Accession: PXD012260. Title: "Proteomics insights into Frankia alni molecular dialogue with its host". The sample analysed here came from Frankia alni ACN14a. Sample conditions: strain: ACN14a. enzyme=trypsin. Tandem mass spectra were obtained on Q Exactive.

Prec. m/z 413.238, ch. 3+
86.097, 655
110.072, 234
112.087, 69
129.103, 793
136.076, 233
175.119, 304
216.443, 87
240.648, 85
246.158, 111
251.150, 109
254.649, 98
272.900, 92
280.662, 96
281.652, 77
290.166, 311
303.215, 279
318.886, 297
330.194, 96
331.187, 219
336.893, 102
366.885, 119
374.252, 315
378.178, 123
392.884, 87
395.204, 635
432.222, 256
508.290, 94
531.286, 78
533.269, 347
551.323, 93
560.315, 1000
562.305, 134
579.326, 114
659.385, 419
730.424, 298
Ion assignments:
303.215,y2 +RK
374.252,y3 +A
560.315,y5 +GE
280.662,y5^2
659.385,y6 +V
330.194,y6^2
730.424,y7 +A
395.204,b3 +KEH
508.290,b4 +I
254.649,b4^2
579.326,b5 +A
290.166,b5^2
129.103,y1-H2O
378.178,b3-NH3
562.305,b5-NH3
281.652,b5-NH3^2
331.187,b6-NH3^2
251.150,int HI
86.097,Imm-L/I
110.072,Imm-H
112.087,Imm-R-NH3
Putative peptide: KEHIAVGEARK
How sure: confident
PTMs: none
Molecular formula: C53H92N18O16
Theoretical neutral mass: 1236.6939 Da
Share of listed intensity explained: 73%
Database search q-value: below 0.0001
Source protein: Small ribosomal subunit protein uS2 (rpsB, Q0RDQ4)
Location: 168-178
Residues the ladder does not order: K1-H3, G7-E8, R10-K11